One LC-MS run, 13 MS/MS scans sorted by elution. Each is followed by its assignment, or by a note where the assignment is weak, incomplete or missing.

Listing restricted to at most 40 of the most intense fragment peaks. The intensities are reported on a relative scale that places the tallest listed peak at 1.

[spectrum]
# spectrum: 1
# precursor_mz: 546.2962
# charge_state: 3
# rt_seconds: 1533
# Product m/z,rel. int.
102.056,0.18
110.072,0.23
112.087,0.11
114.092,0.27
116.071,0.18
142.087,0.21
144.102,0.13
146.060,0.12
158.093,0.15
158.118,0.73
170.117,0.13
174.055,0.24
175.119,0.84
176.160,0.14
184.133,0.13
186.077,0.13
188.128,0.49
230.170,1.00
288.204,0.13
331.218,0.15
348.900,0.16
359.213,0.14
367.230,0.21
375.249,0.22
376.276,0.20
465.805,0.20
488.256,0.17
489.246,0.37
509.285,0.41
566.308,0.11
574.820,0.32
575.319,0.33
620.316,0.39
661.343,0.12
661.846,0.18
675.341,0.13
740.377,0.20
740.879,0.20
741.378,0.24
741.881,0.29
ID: (+229.16)-EEGK(+229.16)DNW(+31.99)IR, 90%
Modifications: a TMT 6/10/11-plex tag on the N-terminus, a TMT 6/10/11-plex tag on K4 and dioxidation on W7
Theoretical neutral mass: 1635.8622 Da
Explained intensity: 45%
From protein: Titin (Ttn, A2ASS6)
Fragment annotation: 102.056: immonium E, 112.087: immonium R-NH3, 158.093: y(1)-NH3+, 175.119: y(1)+, 230.170: whole tag, 288.204: y(2)+, 331.218: a(1)+, 359.213: b(1)+, 488.256: b(2)+, 489.246: y(3)-NH3+, 509.285: b(5)++, 566.308: b(6)++, 575.319: y(7)++, 620.316: y(4)+, 675.341: b(7)++

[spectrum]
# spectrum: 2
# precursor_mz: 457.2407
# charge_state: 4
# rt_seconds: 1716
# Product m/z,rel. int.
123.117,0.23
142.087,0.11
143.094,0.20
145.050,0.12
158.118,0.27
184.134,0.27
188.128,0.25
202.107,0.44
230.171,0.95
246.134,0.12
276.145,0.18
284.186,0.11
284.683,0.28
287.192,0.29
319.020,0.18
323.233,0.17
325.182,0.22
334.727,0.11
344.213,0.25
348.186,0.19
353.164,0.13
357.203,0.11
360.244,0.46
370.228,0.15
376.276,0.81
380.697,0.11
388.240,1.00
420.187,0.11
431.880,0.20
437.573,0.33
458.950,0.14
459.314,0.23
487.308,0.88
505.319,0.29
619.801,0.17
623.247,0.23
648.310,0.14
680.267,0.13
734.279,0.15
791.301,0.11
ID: (+229.16)-GTVTGQVQGPEEK(+229.16) with a calcium ion in place of two protons (+37.947 Da) (unlocalised), 90%
From protein: Acylphosphatase-2 (Acyp2, P56375)
Fragment annotation: 230.171: whole tag, 287.192: b(1)+, 360.244: a(2)+, 370.228: b(2)-H2O+, 376.276: y(1)+, 388.240: b(2)+, 459.314: a(3)+, 487.308: b(3)+, 505.319: y(2)+, 619.801: y(9)++

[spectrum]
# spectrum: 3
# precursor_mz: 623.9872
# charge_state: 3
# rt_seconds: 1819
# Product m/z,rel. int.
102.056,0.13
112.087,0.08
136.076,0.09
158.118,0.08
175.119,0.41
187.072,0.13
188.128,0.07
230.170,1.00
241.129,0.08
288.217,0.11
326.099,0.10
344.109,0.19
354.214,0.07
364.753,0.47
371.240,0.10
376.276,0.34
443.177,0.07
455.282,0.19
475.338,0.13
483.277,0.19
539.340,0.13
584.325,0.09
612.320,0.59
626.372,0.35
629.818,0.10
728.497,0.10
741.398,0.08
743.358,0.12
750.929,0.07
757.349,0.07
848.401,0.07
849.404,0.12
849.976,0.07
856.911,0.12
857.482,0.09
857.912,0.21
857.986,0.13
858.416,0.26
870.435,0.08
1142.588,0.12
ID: (+229.16)-D(-18.01)GVEMTREDSYK(+229.16), 85%; something else, 15%
Modifications: a TMT 6/10/11-plex tag on the N-terminus, dehydration on D1 and a TMT 6/10/11-plex tag on K12
Theoretical neutral mass: 1868.9344 Da
Explained intensity: 51%
From protein: Myosin-binding protein C, fast-type (Mybpc2, Q5XKE0)
Fragment annotation: 102.056: immonium E, 112.087: immonium R-NH3, 136.076: immonium Y, 230.170: whole tag, 376.276: y(1)+, 455.282: a(3)+, 483.277: b(3)+, 539.340: y(2)+, 584.325: a(4)+, 612.320: b(4)+, 626.372: y(3)+, 629.818: y(8)++, 741.398: y(4)+, 743.358: b(5)+, 870.435: y(5)+

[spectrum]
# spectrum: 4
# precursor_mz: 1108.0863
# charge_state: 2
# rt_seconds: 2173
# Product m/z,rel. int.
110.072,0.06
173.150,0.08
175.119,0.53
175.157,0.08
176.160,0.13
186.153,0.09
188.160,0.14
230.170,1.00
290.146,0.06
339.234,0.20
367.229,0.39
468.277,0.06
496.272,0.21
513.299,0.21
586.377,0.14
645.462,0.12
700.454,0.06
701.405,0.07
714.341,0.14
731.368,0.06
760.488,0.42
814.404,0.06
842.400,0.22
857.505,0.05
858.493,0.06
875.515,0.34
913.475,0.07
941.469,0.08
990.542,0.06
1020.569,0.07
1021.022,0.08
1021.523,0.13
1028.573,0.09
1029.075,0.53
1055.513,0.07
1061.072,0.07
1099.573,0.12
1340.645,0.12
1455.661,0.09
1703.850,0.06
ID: (+229.16)-HEW(+31.99)QVNGLDDIK(+229.16)DR, 90%
Modifications: a TMT 6/10/11-plex tag on the N-terminus, dioxidation on W3 and a TMT 6/10/11-plex tag on K12
Theoretical neutral mass: 2214.1435 Da
Explained intensity: 73%
From protein: Cofilin-2 (Cfl2, P45591)
Fragment annotation: 110.072: immonium H, 175.119: y(1)+, 230.170: whole tag, 290.146: y(2)+, 339.234: a(1)+, 367.229: b(1)+, 468.277: a(2)+, 496.272: b(2)+, 586.377: DIK(+229.16) internal, 701.405: DDIK(+229.16) internal, 714.341: b(3)+, 760.488: y(4)+, 814.404: a(4)+, 842.400: b(4)+, 857.505: y(5)-H2O+, 858.493: y(5)-NH3+, 875.515: y(5)+, 913.475: a(5)+, 941.469: b(5)+, 990.542: y(6)+, 1021.022: b(13)++, 1021.523: b(13)++ isotope, 1055.513: b(6)+, 1099.573: prec-NH3++, 1340.645: b(9)+, 1455.661: b(10)+

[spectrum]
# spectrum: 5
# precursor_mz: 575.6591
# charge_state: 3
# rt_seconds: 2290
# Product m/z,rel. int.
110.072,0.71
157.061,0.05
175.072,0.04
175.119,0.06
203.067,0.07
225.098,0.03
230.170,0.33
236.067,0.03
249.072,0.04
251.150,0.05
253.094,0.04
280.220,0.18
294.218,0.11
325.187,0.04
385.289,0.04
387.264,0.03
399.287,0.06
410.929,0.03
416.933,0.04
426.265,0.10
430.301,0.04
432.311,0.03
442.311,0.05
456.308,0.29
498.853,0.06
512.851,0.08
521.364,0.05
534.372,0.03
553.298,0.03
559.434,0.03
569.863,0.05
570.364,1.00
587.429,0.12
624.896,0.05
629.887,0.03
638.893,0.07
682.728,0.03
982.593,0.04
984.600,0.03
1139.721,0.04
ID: (+229.16)-K(+229.16)PLNIDHLSDD, 99%
Modifications: a TMT 6/10/11-plex tag on the N-terminus and a TMT 6/10/11-plex tag on K1
Theoretical neutral mass: 1723.9510 Da
Explained intensity: 76%
From protein: Troponin T, fast skeletal muscle (Tnnt3, Q9QZ47)
Termini: one end was not made by the enzyme
Fragment annotation: 110.072: immonium H, 175.072: SD-CO internal, 203.067: SD internal, 225.098: DH-CO internal, 230.170: whole tag, 249.072: y(2)+, 251.150: HL internal, 253.094: DH internal, 294.218: b(1)++, 325.187: PLN internal, 399.287: b(3)++, 456.308: b(4)++, 512.851: b(5)++, 553.298: PLNID internal, 559.434: a(1)+, 570.364: b(6)++, 587.429: b(1)+, 629.887: b(7)-H2O++, 638.893: b(7)++, 1139.721: b(6)+

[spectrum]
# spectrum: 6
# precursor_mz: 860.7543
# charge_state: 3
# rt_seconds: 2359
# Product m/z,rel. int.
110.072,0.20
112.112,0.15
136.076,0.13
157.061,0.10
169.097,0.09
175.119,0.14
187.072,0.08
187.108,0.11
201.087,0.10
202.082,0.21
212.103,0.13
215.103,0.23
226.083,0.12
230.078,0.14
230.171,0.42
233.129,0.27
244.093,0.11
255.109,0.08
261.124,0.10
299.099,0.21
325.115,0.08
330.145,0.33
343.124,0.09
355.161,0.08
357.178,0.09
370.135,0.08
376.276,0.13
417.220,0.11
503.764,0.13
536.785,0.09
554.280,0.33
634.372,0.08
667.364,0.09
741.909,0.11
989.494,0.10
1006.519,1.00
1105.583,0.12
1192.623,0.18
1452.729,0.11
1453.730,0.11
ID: VDNSAEGVIENPYSVPNQIHQNR, 90%
Modifications: none
Theoretical neutral mass: 2579.2364 Da
Explained intensity: 68%
From protein: Isoform 3 of Titin (Ttn, A2ASS6-3)
Fragment annotation: 110.072: immonium H, 136.076: immonium Y, 175.119: y(1)+, 187.072: EG internal, 187.108: a(2)+, 201.087: AE internal, 202.082: NS internal, 212.103: NP internal, 215.103: b(2)+, 226.083: EN-H2O internal, 230.078: DN internal, 233.129: PY-CO internal, 244.093: EN internal, 261.124: PY internal, 357.178: IEN internal, 417.220: y(3)+, 503.764: y(8)++, 554.280: y(4)+, 667.364: y(5)+, 989.494: y(8)-NH3+, 1006.519: y(8)+, 1105.583: y(9)+, 1192.623: y(10)+, 1452.729: y(12)+, 1453.730: y(12)+ isotope

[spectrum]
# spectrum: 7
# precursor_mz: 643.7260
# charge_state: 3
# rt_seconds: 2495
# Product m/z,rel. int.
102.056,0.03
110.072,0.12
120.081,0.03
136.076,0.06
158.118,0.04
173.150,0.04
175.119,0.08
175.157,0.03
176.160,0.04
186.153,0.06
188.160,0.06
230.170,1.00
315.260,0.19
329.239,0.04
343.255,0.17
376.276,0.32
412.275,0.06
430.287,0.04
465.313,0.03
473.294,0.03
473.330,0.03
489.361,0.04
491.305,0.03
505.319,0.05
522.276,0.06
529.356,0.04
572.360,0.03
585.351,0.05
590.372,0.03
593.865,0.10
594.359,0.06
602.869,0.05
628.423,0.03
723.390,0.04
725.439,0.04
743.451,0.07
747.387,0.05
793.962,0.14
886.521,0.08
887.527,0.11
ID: not identified

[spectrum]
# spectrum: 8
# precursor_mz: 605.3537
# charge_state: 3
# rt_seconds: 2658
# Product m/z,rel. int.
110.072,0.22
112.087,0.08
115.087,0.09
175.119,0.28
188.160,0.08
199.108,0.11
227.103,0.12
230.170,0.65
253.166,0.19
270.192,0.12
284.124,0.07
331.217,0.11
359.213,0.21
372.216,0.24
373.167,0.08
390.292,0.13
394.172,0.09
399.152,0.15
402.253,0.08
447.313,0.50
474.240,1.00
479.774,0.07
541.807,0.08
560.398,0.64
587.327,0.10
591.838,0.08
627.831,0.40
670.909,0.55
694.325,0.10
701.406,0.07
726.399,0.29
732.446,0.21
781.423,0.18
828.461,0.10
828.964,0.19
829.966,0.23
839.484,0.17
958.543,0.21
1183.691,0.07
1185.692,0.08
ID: unidentified

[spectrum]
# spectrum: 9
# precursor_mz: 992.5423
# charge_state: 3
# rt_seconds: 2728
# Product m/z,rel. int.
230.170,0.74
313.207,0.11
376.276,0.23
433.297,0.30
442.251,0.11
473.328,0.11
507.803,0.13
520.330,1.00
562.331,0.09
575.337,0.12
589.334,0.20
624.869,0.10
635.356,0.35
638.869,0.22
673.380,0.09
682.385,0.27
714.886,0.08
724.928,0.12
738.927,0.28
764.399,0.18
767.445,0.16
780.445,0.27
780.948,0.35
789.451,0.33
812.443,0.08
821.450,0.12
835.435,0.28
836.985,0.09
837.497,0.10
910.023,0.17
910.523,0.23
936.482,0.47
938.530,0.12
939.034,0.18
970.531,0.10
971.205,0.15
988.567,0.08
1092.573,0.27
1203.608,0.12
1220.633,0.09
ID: (+229.16)-M(+15.99)EQSK(+229.16)YVSLTIQGVTAEDSGK(+229.16) isolated at M+1, 99%
Modifications: a TMT 6/10/11-plex tag on the N-terminus, oxidation on M1, a TMT 6/10/11-plex tag on K5 and a TMT 6/10/11-plex tag on K21
Theoretical neutral mass: 2973.5937 Da
Explained intensity: 52%
From protein: Myomesin 2 (Myom2, Q14BI5)
Fragment annotation: 230.170: whole tag, 376.276: y(1)+, 433.297: y(2)+, 442.251: b(2)-CH4SO+, 520.330: y(3)+, 635.356: y(4)+, 764.399: y(5)+, 812.443: b(10)-H2O++, 821.450: b(10)++, 835.435: y(6)+, 936.482: y(7)+, 970.531: b(13)++, 1092.573: y(9)+, 1203.608: y(10)-NH3+, 1220.633: y(10)+

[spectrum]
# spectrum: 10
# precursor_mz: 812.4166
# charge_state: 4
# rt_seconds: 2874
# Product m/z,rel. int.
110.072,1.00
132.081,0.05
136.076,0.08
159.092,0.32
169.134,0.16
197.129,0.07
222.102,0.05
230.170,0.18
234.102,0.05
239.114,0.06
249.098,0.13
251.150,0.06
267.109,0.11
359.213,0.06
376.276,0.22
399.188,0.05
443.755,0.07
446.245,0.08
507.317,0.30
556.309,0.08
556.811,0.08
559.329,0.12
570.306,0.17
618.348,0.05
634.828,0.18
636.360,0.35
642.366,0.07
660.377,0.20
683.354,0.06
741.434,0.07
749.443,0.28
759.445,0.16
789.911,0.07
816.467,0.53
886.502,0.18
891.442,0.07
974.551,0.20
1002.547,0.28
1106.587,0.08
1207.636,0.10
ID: (+229.16)-ESITVGWHEPVSN(+0.98)GGSAVTGYHLEMK(+229.16) isolated at M+2, 90%
Modifications: a TMT 6/10/11-plex tag on the N-terminus, deamidation on N13 and a TMT 6/10/11-plex tag on K26
Theoretical neutral mass: 3243.6276 Da
Explained intensity: 94%
From protein: Titin (Ttn, A2ASS6)
Fragment annotation: 110.072: immonium H, 136.076: immonium Y, 159.092: immonium W, 169.134: PV-CO internal, 197.129: PV internal, 230.170: whole tag, 239.114: HE-CO internal, 249.098: HE-H2O internal, 251.150: HL internal, 267.109: HE internal, 359.213: b(1)+, 376.276: y(1)+, 399.188: PVSN(+0.98) internal, 443.755: y(5)++, 446.245: b(2)+, 507.317: y(2)+, 559.329: b(3)+, 570.306: b(8)++, 618.348: y(3)-H2O+, 634.828: b(9)++, 636.360: y(3)+, 642.366: b(4)-H2O+, 660.377: b(4)+, 683.354: b(10)++, 741.434: b(5)-H2O+, 749.443: y(4)+, 759.445: b(5)+, 789.911: y(13)++, 816.467: b(6)+, 886.502: y(5)+, 974.551: a(7)+, 1002.547: b(7)+, 1106.587: y(7)+, 1207.636: y(8)+

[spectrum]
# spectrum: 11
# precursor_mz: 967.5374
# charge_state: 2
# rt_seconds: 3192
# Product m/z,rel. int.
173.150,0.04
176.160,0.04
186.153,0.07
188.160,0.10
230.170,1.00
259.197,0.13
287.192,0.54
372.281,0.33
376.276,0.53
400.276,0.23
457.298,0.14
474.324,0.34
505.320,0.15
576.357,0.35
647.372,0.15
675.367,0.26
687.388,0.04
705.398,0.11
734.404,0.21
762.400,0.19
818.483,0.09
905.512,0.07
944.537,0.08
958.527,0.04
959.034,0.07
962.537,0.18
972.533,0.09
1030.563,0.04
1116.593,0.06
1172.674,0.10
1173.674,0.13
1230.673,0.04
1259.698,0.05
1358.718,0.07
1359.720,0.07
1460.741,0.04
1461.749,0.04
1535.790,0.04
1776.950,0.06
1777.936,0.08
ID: (+229.16)-GIGW(+31.99)SPLGSLEAEK(+229.16), 90%
Modifications: a TMT 6/10/11-plex tag on the N-terminus, dioxidation on W4 and a TMT 6/10/11-plex tag on K14
Theoretical neutral mass: 1933.0562 Da
Explained intensity: 87%
From protein: Nebulin (Neb, A0A571BF58)
Fragment annotation: 230.170: whole tag, 259.197: a(1)+, 287.192: b(1)+, 372.281: a(2)+, 376.276: y(1)+, 400.276: b(2)+, 457.298: b(3)+, 505.320: y(2)+, 576.357: y(3)+, 647.372: a(4)+, 675.367: b(4)+, 687.388: y(4)-H2O+, 705.398: y(4)+, 734.404: a(5)+, 762.400: b(5)+, 818.483: y(5)+, 905.512: y(6)+, 944.537: a(7)+, 958.527: prec-H2O++, 959.034: prec-H2O++ isotope, 962.537: y(7)+, 972.533: b(7)+, 1116.593: b(9)+, 1172.674: y(9)+, 1173.674: y(9)+ isotope, 1259.698: y(10)+, 1358.718: b(11)+, 1359.720: b(11)+ isotope, 1460.741: y(11)-NH3+, 1461.749: y(11)-NH3+ isotope

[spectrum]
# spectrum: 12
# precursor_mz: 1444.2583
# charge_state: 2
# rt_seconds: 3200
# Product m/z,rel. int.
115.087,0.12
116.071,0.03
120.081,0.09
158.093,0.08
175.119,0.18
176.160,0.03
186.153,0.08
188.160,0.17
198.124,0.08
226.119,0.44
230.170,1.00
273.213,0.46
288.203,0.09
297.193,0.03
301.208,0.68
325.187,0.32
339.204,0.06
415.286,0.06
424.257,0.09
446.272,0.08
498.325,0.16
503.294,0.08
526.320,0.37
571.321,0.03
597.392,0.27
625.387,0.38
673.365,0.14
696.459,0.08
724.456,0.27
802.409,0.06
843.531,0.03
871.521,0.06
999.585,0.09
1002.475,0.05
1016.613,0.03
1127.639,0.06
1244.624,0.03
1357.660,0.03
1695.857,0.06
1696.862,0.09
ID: (+229.16)-APQVVFQQPLQNLQAEEGSM(+15.99)ASLR isolated at M+1, 75%; (+229.16)-APQVVFQQP(+15.99)LQNLQAEEGSMASLR isolated at M+1, 15%
From protein: Obscurin (Obscn, A2AAJ9)
Fragment annotation, assuming the first: 120.081: immonium F, 158.093: y(1)-NH3+, 175.119: y(1)+, 198.124: PQ-CO internal, 226.119: PQ internal, 230.170: whole tag, 273.213: a(1)+, 288.203: y(2)+, 301.208: b(1)+, 325.187: PQV internal, 339.204: QPL internal, 424.257: PQVV internal, 446.272: y(4)+, 498.325: a(3)+, 526.320: b(3)+, 571.321: PQVVF internal, 597.392: a(4)+, 625.387: b(4)+, 673.365: y(7)-CH4SO+, 696.459: a(5)+, 724.456: b(5)+, 802.409: y(8)-CH4SO+, 843.531: a(6)+, 871.521: b(6)+, 999.585: b(7)+, 1127.639: b(8)+, 1695.857: y(16)-CH4SO+, 1696.862: y(16)-CH4SO+ isotope

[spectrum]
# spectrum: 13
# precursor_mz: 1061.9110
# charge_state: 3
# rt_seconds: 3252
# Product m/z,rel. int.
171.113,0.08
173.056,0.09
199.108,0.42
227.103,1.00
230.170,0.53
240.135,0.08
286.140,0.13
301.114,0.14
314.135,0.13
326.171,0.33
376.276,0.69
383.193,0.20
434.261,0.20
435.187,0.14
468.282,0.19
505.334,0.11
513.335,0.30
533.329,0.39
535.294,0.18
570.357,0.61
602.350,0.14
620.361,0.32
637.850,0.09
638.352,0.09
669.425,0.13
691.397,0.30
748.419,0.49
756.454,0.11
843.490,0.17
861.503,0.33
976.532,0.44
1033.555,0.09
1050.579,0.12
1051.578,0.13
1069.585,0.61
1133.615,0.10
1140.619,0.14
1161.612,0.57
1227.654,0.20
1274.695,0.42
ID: (+229.16)-FGVSAGLDGQIPEVGLSVSAPESSVGHK(+229.16) isolated at M+1, 99%
Modifications: a TMT 6/10/11-plex tag on the N-terminus and a TMT 6/10/11-plex tag on K28
Theoretical neutral mass: 3181.7025 Da
Explained intensity: 94%
From protein: AHNAK nucleoprotein (Ahnak, E9Q616)
Fragment annotation: 171.113: GL internal, 173.056: DG internal, 199.108: PE-CO internal, 227.103: PE internal, 230.170: whole tag, 286.140: GLD internal, 301.114: DGQ internal, 314.135: PES internal, 326.171: PEV internal, 376.276: y(1)+, 383.193: PEVG internal, 434.261: b(2)+, 505.334: a(3)+, 513.335: y(2)+, 533.329: b(3)+, 535.294: y(8)++, 570.357: y(3)+, 602.350: b(4)-H2O+, 620.361: b(4)+, 669.425: y(4)+, 691.397: b(5)+, 748.419: b(6)+, 756.454: y(5)+, 843.490: y(6)+, 861.503: b(7)+, 976.532: b(8)+, 1033.555: b(9)+, 1051.578: y(8)-H2O+, 1069.585: y(8)+, 1133.615: a(10)+, 1140.619: y(9)+, 1161.612: b(10)+, 1227.654: y(10)+, 1274.695: b(11)+

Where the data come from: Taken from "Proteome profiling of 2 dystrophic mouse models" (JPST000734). Source species: Mus musculus. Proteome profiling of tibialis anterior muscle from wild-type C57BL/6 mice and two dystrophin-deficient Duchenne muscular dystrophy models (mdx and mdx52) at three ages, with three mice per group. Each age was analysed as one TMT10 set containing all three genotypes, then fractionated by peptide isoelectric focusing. Sample conditions: strain: C57BL/6 background; material: tibialis anterior muscle; health: mixed: healthy and Duchenne muscular dystrophy models; time: 16 weeks of age; multiplexed genotypes: wild type, mdx, mdx52 (3 mice each); fraction: IEF fraction 59. The proteins had been digested by trypsin. The measurements used Q Exactive as the mass spectrometer and HCD for fragmentation.